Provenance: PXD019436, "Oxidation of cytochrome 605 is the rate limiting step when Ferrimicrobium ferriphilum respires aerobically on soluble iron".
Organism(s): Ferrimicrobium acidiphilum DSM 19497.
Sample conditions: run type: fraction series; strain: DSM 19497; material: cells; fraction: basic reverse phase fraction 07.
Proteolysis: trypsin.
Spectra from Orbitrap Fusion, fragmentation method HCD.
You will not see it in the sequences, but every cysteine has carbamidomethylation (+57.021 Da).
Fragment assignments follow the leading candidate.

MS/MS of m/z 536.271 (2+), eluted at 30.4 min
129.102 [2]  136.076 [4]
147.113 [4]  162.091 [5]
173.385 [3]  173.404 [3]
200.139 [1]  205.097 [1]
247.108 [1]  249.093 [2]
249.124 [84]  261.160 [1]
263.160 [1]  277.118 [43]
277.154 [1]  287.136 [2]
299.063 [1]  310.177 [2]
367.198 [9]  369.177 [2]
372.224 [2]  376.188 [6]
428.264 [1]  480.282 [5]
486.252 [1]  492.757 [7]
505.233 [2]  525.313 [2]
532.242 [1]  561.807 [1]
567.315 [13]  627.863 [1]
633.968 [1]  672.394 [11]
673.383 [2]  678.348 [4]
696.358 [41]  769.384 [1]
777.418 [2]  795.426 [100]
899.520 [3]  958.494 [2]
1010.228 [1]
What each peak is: none
Best candidate: unassigned